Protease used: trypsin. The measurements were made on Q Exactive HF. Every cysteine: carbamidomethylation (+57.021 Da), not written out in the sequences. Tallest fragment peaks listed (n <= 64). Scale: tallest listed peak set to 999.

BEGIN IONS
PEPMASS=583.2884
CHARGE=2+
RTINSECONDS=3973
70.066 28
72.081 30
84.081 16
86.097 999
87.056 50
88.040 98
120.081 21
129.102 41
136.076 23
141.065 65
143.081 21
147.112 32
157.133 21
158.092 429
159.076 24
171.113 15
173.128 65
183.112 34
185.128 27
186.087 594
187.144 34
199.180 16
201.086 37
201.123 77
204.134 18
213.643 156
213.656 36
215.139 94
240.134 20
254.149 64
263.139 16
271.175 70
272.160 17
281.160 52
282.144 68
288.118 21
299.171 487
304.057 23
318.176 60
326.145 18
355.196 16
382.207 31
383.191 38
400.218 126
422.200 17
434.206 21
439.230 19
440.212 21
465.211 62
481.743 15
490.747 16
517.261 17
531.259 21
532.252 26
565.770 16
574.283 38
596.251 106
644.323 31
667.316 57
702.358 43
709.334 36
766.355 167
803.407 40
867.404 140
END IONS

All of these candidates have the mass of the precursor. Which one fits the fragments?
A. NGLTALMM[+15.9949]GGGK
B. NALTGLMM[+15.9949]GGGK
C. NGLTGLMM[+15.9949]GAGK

Candidate B. Match counts for b and y ions: 6 for A, 13 for B and 2 for C.

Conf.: 95%
Assignments: 86.097 [imm L/I]; 186.087 [b2]; 299.171 [b3]; 158.092 [a2]; 766.355 [y8]; 867.404 [y9]; 400.218 [b4]; 596.251 [y6]; 215.139 [internal LT]; 271.175 [a3]; 282.144 [b3-NH3]; 141.065 [internal TG-H2O]; 254.149 [internal LTG-H2O]; 465.211 [y5]; 318.176 [y4]; 281.160 [b3-H2O]; 87.056 [a1]; 702.358 [y8-CH4SO]; 129.102 [y1-H2O]; 803.407 [y9-CH4SO]; 383.191 [b4-NH3]; 574.283 [p-H2O++]; 709.334 [y7]; 187.144 [internal LT-CO]; 147.112 [y1]; 382.207 [b4-H2O]; 185.128 [internal AL]; 532.252 [y6-CH4SO]; 159.076 [internal TG]; 434.206 [y9++]; 157.133 [internal AL-CO]; 440.212 [b5-NH3]; 439.230 [b5-H2O]; 204.134 [y2]; 272.160 [internal LTG]; 517.261 [y11-H2O++]; 490.747 [y10++]; 84.081 [imm K-NH3]; 171.113 [internal GL]; 481.743 [y10-H2O++]